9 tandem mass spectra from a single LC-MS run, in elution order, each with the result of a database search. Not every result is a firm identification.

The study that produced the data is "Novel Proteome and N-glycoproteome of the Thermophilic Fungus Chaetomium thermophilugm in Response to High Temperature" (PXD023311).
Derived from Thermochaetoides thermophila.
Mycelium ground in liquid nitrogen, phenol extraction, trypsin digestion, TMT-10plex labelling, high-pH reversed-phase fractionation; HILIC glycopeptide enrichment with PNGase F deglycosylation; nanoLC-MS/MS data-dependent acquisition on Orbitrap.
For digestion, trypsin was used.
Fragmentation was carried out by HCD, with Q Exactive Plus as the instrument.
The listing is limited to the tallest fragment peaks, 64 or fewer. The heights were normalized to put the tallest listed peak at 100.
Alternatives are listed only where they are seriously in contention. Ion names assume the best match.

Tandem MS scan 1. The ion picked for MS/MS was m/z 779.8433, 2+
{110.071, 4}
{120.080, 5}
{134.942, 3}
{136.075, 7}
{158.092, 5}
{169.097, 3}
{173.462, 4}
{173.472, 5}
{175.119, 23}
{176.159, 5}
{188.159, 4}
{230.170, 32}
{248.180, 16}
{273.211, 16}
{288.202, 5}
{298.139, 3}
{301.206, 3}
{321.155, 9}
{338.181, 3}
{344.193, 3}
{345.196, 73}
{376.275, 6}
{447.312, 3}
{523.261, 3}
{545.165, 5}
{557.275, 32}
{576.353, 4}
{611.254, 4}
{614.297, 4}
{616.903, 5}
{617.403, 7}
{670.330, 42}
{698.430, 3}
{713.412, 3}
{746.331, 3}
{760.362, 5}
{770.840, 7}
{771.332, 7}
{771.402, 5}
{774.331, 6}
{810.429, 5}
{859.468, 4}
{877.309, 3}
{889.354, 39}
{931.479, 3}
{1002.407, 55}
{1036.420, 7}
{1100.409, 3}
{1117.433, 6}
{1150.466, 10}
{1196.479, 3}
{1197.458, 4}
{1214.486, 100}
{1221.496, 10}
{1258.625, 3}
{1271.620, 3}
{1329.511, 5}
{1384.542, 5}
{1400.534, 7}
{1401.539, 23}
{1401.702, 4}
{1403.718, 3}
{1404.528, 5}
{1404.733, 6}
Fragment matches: 175.119 y1 +R | 338.181 y2 +Y | 523.261 y4 +NA | 670.330 y5 +F | 1002.407 y8 +GC[Carbamidomethyl]D | 1117.433 y9 +D | 1214.486 y10 +P | 345.196 b1 +[TMT6plex]-D | 557.275 b3 +PD | 614.297 b4 +G | 774.331 b5 +C[Carbamidomethyl] | 889.354 b6 +D | 1036.420 b7 +F | 1150.466 b8 +N | 1221.496 b9 +A | 158.092 y1-NH3 | 321.155 y2-NH3 | 1100.409 y9-NH3 | 1196.479 y10-H2O | 1197.458 y10-NH3 | 746.331 a5 | 770.840 p-H2O^2 | 771.332 p-NH3^2 | 545.165 int PDGC[Carbamidomethyl]D | 120.080 immonium F | 136.075 immonium Y | 230.170 tag ion
Candidates, best first:
1. [TMT6plex]-DPDGC[Carbamidomethyl]DFNAYR (99%)

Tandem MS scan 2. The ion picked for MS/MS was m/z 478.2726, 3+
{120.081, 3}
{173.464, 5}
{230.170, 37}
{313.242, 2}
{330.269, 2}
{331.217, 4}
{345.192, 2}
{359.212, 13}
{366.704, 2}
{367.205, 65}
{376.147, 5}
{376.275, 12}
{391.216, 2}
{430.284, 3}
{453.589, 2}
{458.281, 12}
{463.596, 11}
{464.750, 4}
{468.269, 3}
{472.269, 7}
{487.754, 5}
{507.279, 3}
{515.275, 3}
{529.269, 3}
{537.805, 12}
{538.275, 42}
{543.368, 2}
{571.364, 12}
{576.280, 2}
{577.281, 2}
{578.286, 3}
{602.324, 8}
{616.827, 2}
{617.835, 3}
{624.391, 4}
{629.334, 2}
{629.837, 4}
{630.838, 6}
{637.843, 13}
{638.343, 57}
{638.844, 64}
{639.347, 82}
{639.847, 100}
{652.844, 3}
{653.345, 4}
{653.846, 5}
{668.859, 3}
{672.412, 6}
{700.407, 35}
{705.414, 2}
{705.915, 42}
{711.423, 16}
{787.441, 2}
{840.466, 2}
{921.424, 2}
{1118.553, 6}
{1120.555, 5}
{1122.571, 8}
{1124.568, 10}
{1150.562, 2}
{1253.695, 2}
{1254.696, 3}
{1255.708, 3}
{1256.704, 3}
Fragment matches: 376.275 y1 +K[TMT6plex] | 624.391 y3 +FT | 711.423 y4 +S | 537.805 y7^2 +VIE[Cation:Na] | 359.212 b1 +[TMT6plex]-E | 458.281 b2 +V | 571.364 b3 +I | 331.217 a1 | 430.284 a2 | 543.368 a3 | 472.269 p-H2O^3 | 120.081 immonium F | 230.170 tag ion
Candidates, best first:
1. [TMT6plex]-EVIESFTK[TMT6plex] plus a sodium ion in place of a proton (+21.982 Da), site not determined (40%)
2. another sequence or form (60%)

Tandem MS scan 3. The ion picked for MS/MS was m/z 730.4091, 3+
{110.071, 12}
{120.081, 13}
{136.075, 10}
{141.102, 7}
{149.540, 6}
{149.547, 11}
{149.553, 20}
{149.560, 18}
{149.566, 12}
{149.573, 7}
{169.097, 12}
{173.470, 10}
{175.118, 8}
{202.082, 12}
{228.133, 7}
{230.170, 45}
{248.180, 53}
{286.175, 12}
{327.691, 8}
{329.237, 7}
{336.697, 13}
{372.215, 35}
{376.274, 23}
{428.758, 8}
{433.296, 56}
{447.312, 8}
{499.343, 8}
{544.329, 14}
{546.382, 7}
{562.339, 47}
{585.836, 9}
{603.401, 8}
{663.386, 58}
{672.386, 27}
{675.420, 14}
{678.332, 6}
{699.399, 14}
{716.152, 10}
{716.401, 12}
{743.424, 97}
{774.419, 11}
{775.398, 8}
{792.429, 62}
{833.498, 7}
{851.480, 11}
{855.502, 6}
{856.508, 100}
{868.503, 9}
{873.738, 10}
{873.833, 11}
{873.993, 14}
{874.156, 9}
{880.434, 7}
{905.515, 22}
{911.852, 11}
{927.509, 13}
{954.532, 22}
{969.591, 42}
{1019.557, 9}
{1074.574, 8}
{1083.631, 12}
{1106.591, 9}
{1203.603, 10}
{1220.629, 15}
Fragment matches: 376.274 y1 +K[TMT6plex] | 562.339 y2 +E[Carbamidomethyl] | 663.386 y3 +T | 792.429 y4 +E | 905.515 y5 +L | 1019.557 y6 +N | 1106.591 y7 +S | 1220.629 y8 +N | 329.237 b1 +[TMT6plex]-V | 544.329 b3 +NT | 672.386 b4 +Q | 743.424 b5 +A | 856.508 b6 +L | 969.591 b7 +I | 1083.631 b8 +N | 774.419 y4-H2O | 775.398 y4-NH3 | 1203.603 y8-NH3 | 202.082 int NS | 228.133 int IN | 230.170 tag ion
Candidates, best first:
1. [TMT6plex]-VNTQALINSNLETE[Carbamidomethyl]K[TMT6plex] (75%)
2. another sequence or form (25%)

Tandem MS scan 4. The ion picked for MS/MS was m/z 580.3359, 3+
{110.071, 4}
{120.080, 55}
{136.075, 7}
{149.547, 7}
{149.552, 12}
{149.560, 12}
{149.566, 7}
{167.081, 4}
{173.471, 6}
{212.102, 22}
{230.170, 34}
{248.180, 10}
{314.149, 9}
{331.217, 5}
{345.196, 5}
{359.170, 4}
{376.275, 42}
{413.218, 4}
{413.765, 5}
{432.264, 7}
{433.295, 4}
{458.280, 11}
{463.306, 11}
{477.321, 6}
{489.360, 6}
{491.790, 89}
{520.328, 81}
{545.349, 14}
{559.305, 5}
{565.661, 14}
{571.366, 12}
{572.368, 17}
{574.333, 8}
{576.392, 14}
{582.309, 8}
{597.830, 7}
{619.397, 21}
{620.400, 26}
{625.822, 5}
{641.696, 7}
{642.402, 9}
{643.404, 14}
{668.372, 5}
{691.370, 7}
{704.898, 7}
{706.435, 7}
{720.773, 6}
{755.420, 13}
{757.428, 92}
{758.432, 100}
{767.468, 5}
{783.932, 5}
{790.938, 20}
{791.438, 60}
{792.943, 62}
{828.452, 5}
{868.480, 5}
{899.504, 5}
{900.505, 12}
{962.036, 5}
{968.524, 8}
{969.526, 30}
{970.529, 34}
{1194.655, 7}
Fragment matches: 376.275 y1 +K[TMT6plex] | 489.360 y2 +I | 576.392 y3 +S | 491.790 y7^2 | 1194.655 y9 +PD | 597.830 y9^2 | 704.898 y11^2 +TI | 331.217 b1 +[TMT6plex]-T | 432.264 b2 +T | 545.349 b3 +I | 642.402 b4 +P | 757.428 b5 +D | 899.504 b7 +AA | 574.333 p-H2O^3 | 230.170 tag ion
Candidates, best first:
1. [TMT6plex]-TTIPDAAIESIK[TMT6plex], carrying a sodium ion in place of a proton (+21.982 Da) at an undetermined site (90%)

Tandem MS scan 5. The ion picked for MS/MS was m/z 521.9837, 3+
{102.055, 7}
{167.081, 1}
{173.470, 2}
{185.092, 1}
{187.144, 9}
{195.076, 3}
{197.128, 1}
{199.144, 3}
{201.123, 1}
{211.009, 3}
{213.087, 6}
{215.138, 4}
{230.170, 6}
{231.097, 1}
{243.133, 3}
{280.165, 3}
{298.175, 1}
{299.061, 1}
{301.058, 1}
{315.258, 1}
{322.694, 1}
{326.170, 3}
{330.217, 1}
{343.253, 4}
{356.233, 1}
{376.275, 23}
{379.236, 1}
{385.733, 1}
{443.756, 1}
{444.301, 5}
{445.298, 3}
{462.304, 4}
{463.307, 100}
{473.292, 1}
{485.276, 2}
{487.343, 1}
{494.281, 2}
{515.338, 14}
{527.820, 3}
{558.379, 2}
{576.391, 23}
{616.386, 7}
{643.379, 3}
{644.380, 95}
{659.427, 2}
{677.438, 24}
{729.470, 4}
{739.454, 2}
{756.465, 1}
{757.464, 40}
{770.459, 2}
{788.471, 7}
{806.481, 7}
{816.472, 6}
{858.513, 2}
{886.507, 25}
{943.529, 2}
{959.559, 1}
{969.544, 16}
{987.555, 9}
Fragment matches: 376.275 y1 +K[TMT6plex] | 463.307 y2 +S | 576.391 y3 +L | 677.438 y4 +T | 806.481 y5 +E | 343.253 b1 +[TMT6plex]-L | 444.301 b2 +T | 515.338 b3 +A | 644.380 b4 +E | 757.464 b5 +I | 886.507 b6 +E | 987.555 b7 +T | 445.298 y2-H2O | 558.379 y3-H2O | 659.427 y4-H2O | 330.217 y4-H2O^2 | 788.471 y5-H2O | 739.454 b5-H2O | 969.544 b7-H2O | 315.258 a1 | 487.343 a3 | 616.386 a4 | 729.470 a5 | 858.513 a6 | 959.559 a7 | 187.144 int TL-CO | 197.128 int TL-H2O | 201.123 int LS | 213.087 int ET-H2O | 215.138 int TL | 231.097 int ET | 243.133 int EI | 102.055 immonium E | 230.170 tag ion
Candidates, best first:
1. [TMT6plex]-LTAEIETLSK[TMT6plex] with an M+1 precursor (99%)

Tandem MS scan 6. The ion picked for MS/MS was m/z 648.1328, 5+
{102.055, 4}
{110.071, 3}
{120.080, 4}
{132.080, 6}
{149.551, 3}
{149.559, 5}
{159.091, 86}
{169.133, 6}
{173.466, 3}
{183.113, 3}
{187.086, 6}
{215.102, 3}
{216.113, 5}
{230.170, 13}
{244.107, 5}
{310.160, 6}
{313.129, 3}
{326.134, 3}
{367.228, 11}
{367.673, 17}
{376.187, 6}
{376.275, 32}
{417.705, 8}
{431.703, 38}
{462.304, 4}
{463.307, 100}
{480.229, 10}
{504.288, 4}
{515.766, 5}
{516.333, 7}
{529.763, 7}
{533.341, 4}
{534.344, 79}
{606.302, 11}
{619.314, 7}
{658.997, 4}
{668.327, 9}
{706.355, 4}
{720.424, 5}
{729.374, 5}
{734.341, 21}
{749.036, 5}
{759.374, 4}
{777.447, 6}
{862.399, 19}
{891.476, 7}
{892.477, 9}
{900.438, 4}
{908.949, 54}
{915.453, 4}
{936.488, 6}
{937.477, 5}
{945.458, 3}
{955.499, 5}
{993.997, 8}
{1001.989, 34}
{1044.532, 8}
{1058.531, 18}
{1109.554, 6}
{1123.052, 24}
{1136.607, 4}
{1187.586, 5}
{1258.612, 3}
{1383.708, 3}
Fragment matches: 376.275 y1 +K[TMT6plex] | 463.307 y2 +S | 534.344 y3 +A | 720.424 y4 +W | 777.447 y5 +G | 892.477 y6 +D | 367.228 b1 +[TMT6plex]-H | 504.288 b2 +H | 619.314 b3 +D | 310.160 b3^2 | 734.341 b4 +D | 367.673 b4^2 | 862.399 b5 +Q | 431.703 b5^2 | 480.229 b6^2 +P | 529.763 b7^2 +V | 729.374 b11^2 | 908.949 b14^2 +PFD | 606.302 b14^3 | 1001.989 b15^2 +W | 668.327 b15^3 | 1123.052 b17^2 +LE | 749.036 b17^3 | 1258.612 b20^2 +VDG | 516.333 y3-H2O | 759.374 y11-NH3^2 | 900.438 b14-NH3^2 | 215.102 int VD | 216.113 int GW-CO | 244.107 int GW | 102.055 immonium E | 110.071 immonium H | 120.080 immonium F | 159.091 immonium W | 230.170 tag ion
Candidates, best first:
1. [TMT6plex]-HHDDQPVGSVRPFDWLEVDGWASK[TMT6plex] with an M+1 precursor (99%)

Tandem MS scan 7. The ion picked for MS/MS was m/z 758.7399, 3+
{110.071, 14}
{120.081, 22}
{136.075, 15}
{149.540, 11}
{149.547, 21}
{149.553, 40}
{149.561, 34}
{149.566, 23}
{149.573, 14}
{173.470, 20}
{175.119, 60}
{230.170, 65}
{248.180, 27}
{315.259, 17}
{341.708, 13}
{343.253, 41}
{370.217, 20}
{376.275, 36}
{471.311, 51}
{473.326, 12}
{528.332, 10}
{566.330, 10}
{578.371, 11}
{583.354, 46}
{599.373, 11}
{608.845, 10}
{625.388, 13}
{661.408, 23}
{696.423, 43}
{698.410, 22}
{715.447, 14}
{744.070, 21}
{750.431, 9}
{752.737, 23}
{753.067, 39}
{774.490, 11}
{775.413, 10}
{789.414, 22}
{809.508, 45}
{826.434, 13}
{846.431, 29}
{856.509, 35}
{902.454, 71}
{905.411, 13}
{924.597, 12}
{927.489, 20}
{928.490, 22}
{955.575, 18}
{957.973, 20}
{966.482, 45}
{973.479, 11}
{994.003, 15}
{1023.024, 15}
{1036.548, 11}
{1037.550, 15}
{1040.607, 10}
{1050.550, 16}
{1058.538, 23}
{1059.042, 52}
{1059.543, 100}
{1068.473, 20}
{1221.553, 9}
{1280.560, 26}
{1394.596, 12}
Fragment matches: none
Candidates, best first: unassigned

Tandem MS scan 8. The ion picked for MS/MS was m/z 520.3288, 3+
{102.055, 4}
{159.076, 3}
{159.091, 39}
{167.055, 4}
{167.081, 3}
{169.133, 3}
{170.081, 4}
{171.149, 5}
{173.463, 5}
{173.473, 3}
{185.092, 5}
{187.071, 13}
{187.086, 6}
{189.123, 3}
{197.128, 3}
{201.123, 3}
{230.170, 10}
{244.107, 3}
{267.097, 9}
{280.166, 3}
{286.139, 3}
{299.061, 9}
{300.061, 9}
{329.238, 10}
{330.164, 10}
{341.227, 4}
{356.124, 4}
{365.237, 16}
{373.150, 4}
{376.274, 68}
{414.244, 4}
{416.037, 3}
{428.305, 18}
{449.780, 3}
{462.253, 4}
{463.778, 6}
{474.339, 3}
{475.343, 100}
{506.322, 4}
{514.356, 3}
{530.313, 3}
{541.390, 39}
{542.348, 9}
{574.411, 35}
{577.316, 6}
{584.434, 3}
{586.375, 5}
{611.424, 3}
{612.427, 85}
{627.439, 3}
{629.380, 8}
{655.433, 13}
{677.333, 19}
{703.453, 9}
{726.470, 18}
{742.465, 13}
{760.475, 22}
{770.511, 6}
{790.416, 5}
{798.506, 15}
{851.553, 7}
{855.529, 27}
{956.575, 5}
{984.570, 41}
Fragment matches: 376.274 y1 +K[TMT6plex] | 475.343 y2 +V | 574.411 y3 +V | 703.453 y4 +E | 760.475 y5 +G | 329.238 b1 +[TMT6plex]-V | 428.305 b2 +V | 541.390 b3 +L | 612.427 b4 +A | 798.506 b5 +W | 855.529 b6 +G | 984.570 b7 +E | 742.465 y5-H2O | 584.434 a4 | 770.511 a5 | 956.575 a7 | 159.076 int GE-CO | 187.071 int GE | 244.107 int WG | 286.139 int GEV | 373.150 int WGE | 102.055 immonium E | 159.091 immonium W | 230.170 tag ion
Candidates, best first:
1. [TMT6plex]-VVLAWGEVVK[TMT6plex] with an M+1 precursor (99%)

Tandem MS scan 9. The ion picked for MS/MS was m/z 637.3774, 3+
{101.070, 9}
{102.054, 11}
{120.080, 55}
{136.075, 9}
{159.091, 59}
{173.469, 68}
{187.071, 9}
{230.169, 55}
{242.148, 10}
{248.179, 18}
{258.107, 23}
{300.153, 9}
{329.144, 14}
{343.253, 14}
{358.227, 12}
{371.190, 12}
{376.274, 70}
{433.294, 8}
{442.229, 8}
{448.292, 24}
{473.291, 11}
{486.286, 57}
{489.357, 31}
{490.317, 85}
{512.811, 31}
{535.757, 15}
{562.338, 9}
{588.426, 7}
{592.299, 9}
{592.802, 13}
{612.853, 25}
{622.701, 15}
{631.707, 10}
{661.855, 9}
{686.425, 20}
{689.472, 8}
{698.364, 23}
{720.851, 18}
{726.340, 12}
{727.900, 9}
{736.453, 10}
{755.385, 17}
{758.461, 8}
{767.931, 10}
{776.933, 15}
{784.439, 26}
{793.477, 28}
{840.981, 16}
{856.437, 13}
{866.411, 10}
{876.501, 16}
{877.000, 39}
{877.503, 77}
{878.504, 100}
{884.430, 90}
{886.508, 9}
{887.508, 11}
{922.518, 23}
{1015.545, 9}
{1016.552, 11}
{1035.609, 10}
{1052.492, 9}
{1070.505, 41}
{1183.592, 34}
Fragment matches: none
Candidates, best first: none found